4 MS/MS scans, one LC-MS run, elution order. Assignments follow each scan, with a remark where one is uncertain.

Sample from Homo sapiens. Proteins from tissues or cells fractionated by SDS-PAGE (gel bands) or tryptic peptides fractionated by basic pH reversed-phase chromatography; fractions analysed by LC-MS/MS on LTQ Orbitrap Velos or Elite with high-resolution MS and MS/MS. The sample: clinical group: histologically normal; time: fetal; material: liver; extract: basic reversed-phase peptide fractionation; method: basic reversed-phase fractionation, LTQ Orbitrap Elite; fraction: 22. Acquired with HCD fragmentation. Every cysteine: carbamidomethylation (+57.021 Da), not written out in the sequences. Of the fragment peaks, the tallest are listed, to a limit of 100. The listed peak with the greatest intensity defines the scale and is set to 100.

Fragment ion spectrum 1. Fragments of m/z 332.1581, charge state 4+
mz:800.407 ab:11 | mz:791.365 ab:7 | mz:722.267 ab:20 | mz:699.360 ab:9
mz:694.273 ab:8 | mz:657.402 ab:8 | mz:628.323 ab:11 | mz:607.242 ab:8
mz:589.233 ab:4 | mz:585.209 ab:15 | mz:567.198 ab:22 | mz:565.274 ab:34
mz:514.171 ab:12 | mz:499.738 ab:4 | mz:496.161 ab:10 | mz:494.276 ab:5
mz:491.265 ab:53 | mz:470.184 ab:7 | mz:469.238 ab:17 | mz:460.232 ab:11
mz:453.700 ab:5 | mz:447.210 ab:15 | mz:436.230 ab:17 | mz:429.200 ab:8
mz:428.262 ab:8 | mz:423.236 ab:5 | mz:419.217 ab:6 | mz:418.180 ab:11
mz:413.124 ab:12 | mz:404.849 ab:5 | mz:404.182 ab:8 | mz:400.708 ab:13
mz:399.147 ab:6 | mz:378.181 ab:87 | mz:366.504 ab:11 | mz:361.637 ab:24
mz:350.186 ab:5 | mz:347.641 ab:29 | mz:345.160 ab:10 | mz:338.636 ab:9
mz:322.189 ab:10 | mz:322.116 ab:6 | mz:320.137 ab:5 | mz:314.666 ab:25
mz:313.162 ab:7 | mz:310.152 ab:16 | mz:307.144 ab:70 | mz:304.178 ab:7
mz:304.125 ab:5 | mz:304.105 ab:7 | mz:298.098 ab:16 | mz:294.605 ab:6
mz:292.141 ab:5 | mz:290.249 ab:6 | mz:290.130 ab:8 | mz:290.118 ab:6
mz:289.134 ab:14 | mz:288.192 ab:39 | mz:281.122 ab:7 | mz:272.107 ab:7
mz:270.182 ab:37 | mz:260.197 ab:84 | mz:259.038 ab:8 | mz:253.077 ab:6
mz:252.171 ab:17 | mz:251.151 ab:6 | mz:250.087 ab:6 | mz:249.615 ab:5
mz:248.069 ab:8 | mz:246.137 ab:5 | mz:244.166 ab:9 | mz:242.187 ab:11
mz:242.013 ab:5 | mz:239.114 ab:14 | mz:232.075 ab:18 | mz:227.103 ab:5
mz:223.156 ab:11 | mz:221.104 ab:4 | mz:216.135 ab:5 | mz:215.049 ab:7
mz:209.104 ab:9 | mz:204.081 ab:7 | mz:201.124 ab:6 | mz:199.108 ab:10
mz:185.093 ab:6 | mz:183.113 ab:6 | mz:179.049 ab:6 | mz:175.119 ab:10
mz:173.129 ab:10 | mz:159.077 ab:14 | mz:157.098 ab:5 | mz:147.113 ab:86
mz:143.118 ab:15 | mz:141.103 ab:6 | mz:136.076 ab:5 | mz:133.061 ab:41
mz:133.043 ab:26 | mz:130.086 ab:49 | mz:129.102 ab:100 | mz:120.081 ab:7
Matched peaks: 147.113 [y1 +K], 307.144 [y2 +C], 378.181 [y3 +A], 491.265 [y4 +I], 246.137 [y4^2+], 628.323 [y5 +H], 314.666 [y5^2+], 699.360 [y6 +A], 350.186 [y6^2+], 800.407 [y7 +T], 400.708 [y7^2+], 469.238 [y8^2+ +H], 313.162 [y8^3+], 366.504 [y9^3+ +C], 404.849 [y10^3+ +D], 418.180 [b7^2+], 129.102 [y1-H2O], 130.086 [y1-NH3], 289.134 [y2-H2O], 290.118 [y2-NH3], 460.232 [y8-H2O^2+], 201.124 [a2], 292.141 [internal HTA-H2O], 310.152 [internal HTA], 322.189 [internal AHI], 345.160 [internal IAC], 399.147 [internal CHT], 413.124 [internal DCH], 423.236 [internal TAHI], 447.210 [internal HTAH], 470.184 [internal CHTA], 514.171 [internal DCHT], 133.043 [imm. C(cam)]
Candidate: IDCHTAHIACK
Confidence: possible, 50%
Lower-ranked matches: LDCHTAHIACK - possible, 50%
Leucine and isoleucine cannot be told apart here.

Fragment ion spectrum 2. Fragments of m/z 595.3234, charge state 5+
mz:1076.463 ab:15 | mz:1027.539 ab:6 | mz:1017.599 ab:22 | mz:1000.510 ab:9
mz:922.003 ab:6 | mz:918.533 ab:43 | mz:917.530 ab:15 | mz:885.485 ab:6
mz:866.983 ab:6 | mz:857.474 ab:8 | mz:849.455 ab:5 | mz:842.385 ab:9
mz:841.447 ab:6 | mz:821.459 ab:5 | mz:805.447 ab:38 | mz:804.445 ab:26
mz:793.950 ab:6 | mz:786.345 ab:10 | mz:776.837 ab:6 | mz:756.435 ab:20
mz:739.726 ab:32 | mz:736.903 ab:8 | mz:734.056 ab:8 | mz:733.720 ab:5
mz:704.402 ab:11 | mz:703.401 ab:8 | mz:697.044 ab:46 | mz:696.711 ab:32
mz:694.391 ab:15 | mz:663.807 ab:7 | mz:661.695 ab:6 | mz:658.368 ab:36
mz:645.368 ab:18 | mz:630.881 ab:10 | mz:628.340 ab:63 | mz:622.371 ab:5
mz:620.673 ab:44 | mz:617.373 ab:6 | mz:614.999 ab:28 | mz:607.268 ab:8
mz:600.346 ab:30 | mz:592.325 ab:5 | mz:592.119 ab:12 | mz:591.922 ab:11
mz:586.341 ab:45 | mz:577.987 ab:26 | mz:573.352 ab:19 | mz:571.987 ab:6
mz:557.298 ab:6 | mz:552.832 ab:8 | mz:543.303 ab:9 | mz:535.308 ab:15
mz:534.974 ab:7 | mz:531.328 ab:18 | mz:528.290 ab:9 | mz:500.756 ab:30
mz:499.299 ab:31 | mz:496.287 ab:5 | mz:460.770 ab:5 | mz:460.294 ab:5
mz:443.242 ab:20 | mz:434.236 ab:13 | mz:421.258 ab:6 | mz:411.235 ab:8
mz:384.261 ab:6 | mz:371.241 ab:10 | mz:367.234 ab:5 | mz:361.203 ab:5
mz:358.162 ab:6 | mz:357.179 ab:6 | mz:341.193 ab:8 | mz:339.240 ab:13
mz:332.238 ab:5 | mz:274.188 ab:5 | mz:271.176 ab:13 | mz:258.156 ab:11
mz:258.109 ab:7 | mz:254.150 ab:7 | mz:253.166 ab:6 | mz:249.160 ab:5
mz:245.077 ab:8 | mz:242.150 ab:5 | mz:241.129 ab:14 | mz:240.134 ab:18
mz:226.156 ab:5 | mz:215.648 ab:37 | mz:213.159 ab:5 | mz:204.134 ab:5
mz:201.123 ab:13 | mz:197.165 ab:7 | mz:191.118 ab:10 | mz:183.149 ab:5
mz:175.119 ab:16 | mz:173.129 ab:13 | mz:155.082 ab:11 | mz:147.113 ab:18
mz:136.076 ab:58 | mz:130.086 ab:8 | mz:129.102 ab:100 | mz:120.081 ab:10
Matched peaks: 175.119 [y1 +R], 274.188 [y2 +V], 215.648 [y3^2+ +R], 821.459 [y6 +YID], 411.235 [y6^2+], 460.770 [y7^2+ +V], 496.287 [y8^2+ +A], 552.832 [y9^2+ +L], 630.881 [y10^2+ +R], 534.974 [y13^3+ +LND], 577.987 [y14^3+ +E], 620.673 [y15^3+ +Q], 658.368 [y16^3+ +L], 696.711 [y17^3+ +D], 739.726 [y18^3+ +E], 258.156 [b2 +TR], 371.241 [b3 +L], 499.299 [b4 +Q], 628.340 [b5 +E], 756.435 [b6 +K], 885.485 [b7 +E], 443.242 [b7^2+], 1000.510 [b8 +D], 500.756 [b8^2+], 557.298 [b9^2+ +L], 528.290 [y4-NH3], 622.371 [y10-NH3^2+], 736.903 [y12-NH3^2+], 857.474 [y14-H2O^2+], 241.129 [b2-NH3], 434.236 [b7-H2O^2+], 600.346 [a5], 591.922 [precursor-NH3^5+], 242.150 [internal LQ], 245.077 [internal ED], 258.109 [internal QE], 357.179 [internal DLQ], 358.162 [internal EDL], 136.076 [imm. Y], 592.119 [precursor-NH3^5+ 13C], 592.325 [precursor-NH3^5+ 13C2], 697.044 [y17^3+ 13C]
Candidate: TRLQEKEDLQELNDRLAVYIDRVR
Confidence: confident, 99%
Modifications: none
Elemental formula: C127H214N40O42
Intensity explained: 49%
Cleavages seen: 18 of 23
Protein match: Prelamin-A/C (LMNA, P02545)
Organism: Homo sapiens

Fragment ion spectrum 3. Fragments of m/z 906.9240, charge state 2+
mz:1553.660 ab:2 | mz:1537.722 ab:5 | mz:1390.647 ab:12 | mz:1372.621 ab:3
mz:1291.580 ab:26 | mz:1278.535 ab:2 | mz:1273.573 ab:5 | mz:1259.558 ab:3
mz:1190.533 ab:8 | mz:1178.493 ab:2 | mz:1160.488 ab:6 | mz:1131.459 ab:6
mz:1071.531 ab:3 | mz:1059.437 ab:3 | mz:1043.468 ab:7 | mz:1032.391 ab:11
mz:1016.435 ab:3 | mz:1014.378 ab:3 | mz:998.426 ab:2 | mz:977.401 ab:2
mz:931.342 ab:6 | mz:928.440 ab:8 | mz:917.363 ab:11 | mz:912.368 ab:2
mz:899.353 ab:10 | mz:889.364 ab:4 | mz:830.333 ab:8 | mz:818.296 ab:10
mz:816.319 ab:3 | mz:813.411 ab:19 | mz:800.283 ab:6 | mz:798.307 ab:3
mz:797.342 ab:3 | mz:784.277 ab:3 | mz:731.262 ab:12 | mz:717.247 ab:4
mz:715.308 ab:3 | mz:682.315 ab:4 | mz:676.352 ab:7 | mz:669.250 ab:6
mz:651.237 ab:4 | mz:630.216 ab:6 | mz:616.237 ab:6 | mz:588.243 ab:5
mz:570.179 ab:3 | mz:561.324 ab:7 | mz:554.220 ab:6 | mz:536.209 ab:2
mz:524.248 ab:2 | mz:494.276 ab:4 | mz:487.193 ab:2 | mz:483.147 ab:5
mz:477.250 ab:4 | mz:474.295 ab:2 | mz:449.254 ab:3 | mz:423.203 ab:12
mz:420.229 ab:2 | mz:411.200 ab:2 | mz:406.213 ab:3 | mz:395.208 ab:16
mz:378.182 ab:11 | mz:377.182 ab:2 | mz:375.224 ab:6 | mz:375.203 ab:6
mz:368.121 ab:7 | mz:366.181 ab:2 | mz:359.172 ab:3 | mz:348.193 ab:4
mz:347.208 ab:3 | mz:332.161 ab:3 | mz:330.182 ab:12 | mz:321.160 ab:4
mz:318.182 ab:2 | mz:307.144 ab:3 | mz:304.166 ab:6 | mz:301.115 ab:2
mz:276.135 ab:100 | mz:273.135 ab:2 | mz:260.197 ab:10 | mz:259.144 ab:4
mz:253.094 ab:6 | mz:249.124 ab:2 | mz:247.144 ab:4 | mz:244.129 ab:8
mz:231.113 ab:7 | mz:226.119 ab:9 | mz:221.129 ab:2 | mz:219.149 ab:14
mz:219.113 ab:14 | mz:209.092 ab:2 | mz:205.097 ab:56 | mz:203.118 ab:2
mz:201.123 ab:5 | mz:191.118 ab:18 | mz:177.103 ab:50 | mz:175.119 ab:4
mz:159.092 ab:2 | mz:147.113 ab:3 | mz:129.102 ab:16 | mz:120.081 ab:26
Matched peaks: 260.197 [y2 +KI], 375.224 [y3 +D], 474.295 [y4 +V], 561.324 [y5 +S], 676.352 [y6 +D], 813.411 [y7 +H], 928.440 [y8 +D], 1043.468 [y9 +D], 1190.533 [y10 +F], 1291.580 [y11 +T], 1390.647 [y12 +V], 1537.722 [y13 +F], 205.097 [b2 +GF], 276.135 [b3 +A], 423.203 [b4 +F], 1553.660 [b14], 1273.573 [y11-H2O], 177.103 [a2], 395.208 [a4], 191.118 [internal FA-CO], 201.123 [internal VT], 219.113 [internal FA], 219.149 [internal FV-CO], 221.129 [internal TF-CO], 231.113 [internal TF-H2O], 244.129 [internal DK], 247.144 [internal FV], 249.124 [internal TF], 253.094 [internal DH], 318.182 [internal AFV], 330.182 [internal FVT-H2O], 348.193 [internal FVT], 366.181 [internal FAF], 368.121 [internal DDH], 483.147 [internal DDHD], 120.081 [imm. F]
Candidate: GFAFVTFDDHDSVDKI
Confidence: confident, 99%
Modifications: none
Elemental formula: C83H117N19O27
Intensity explained: 63%
Cleavages seen: 13 of 15

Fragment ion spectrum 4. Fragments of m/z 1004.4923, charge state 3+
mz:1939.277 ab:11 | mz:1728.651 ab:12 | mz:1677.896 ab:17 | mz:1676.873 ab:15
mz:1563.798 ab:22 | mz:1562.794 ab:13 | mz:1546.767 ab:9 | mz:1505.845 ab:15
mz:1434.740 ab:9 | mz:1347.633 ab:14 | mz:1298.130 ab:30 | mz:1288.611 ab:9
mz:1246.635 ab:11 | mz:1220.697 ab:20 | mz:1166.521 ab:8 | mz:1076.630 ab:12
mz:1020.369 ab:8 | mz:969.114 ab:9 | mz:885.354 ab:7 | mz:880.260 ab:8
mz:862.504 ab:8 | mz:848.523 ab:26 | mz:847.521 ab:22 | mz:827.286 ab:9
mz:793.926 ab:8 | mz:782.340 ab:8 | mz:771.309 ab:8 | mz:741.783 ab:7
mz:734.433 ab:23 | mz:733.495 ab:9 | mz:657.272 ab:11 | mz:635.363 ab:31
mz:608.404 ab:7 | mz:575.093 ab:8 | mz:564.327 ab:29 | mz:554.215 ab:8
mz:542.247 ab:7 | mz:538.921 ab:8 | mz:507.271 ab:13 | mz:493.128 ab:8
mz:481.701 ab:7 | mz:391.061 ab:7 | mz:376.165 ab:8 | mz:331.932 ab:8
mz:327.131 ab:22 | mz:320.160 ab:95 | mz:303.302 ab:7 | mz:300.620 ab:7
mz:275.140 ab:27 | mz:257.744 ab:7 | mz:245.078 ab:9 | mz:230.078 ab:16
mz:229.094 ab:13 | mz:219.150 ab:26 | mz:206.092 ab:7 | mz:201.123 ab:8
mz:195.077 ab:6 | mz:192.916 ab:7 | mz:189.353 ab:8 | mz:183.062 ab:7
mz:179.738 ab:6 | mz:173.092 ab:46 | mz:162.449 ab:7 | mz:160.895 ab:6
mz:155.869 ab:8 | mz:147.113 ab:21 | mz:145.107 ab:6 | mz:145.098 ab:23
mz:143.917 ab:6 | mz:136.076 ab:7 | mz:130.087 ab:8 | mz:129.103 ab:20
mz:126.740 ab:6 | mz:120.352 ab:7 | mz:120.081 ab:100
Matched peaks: 147.113 [y1 +K], 564.327 [y5], 635.363 [y6 +A], 734.433 [y7 +V], 847.521 [y8 +L], 1562.794 [y14], 173.092 [b2 +TA], 320.160 [b3 +F], 129.103 [y1-H2O], 130.087 [y1-NH3], 1288.611 [y23-NH3^2+], 145.098 [a2], 327.131 [internal PND], 657.272 [internal PNDGCL], 120.081 [imm. F], 1563.798 [y14 13C]
Candidate: TAFVPNDGCLNFIEENDEVLVAGFGRK
Confidence: probable, 90%
Modifications: only the fixed ones
Elemental formula: C133H203N35O43S
Intensity explained: 45%
Cleavages seen: 8 of 26
Protein match: Small ribosomal subunit protein uS12 (RPS23, P62266)
Organism: Homo sapiens